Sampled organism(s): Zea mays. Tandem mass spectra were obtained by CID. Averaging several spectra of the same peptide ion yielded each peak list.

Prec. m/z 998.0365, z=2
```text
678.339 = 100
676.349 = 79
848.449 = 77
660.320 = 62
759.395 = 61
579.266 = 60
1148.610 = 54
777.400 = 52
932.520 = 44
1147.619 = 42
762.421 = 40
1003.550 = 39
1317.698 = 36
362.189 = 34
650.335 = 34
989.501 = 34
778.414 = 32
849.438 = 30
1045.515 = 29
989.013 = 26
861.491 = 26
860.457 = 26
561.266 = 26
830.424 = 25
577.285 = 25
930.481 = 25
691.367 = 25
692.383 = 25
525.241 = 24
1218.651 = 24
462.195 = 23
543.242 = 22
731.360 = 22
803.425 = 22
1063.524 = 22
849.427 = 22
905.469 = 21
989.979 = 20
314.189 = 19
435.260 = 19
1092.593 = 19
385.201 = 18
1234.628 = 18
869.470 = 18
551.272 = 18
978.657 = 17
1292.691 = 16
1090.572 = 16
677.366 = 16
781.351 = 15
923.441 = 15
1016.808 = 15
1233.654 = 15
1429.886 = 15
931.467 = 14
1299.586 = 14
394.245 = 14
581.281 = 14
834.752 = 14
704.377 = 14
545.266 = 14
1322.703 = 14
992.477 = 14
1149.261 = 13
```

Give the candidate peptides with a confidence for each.
* FGSSTVVVAGSAAVAQQFLR	99%

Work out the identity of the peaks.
{"b7": 678.339, "b9": 848.449, "b7-H2O": 660.320, "b8-H2O": 759.395, "b6": 579.266, "y11 isotope": 1148.610, "b8": 777.400, "y8": 932.520, "y11": 1147.619, "y6": 762.421, "y9": 1003.550, "y13": 1317.698, "y13-H2O 2+": 650.335, "prec-NH3 2+": 989.501, "b8 isotope": 778.414, "b9 isotope": 849.438, "b12-H2O": 1045.515, "prec-H2O 2+": 989.013, "y7": 861.491, "b6-H2O": 561.266, "b9-H2O": 830.424, "y5": 691.367, "y12": 1218.651, "b5-H2O": 462.195, "b12": 1063.524, "b10": 905.469, "y3": 435.260, "a6": 551.272, "y10": 1090.572, "b14": 1233.654, "b11": 992.477}

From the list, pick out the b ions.
b6, b7, b8, b9, b10, b11, b12 and b14.

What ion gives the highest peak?
The ion at m/z 678.339 is b7, corresponding to the first 7 residues (FGSSTVV), charge 1+.